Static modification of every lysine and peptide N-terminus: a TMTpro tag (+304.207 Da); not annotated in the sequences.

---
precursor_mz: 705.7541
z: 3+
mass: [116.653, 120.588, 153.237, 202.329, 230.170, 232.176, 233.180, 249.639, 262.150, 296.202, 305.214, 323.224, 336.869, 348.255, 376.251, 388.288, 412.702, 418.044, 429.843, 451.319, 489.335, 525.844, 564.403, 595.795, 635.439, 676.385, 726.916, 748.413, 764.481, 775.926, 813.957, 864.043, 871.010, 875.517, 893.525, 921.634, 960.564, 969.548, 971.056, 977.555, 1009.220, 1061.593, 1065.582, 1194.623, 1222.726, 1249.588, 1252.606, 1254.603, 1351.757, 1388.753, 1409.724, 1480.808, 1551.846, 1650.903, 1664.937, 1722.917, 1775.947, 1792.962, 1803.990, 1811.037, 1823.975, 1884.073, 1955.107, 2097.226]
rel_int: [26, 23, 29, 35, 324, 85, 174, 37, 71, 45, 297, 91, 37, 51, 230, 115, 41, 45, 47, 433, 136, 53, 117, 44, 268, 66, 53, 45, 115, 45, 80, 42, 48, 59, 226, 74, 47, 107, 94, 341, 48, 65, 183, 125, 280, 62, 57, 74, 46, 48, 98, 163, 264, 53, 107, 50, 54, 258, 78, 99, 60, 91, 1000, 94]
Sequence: AIKEGDEEALK, probability 99%
Modifications: only the fixed ones | Chemical formula: C75[13C]21H162N16[15N]6O29 | Matched intensity: 44% | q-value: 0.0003 | Protein match: Ankyrin repeat and SOCS box protein 2 (Asb2, Q8K0L0) | Protein positions: 112-122 | Order not shown by the fragments: G5-D6
Annotated peaks:
- tag ion, 305.21
- a1, 348.26
- b1, 376.25
- y1, 451.32
- b2, 489.34
- b4^2, 525.84
- y2, 564.40
- y3, 635.44
- b7^2, 676.39
- y4, 764.48
- y9^2, 813.96
- y5-18, 875.52
- y5, 893.53
- b3, 921.63
- y7, 1065.58
- y8, 1194.62
- b6, 1222.73
- b7, 1351.76
- b8, 1480.81
- b9, 1551.85
- b10, 1664.94

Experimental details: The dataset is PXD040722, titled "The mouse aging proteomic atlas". The sample derives from Mus musculus. Sample details: strain: C57BL/6J; genotype: wild type; mixed in run: ages 6, 15, 24 and 30 months. Proteolysis was carried out with trypsin. Run on Orbitrap Fusion Lumos.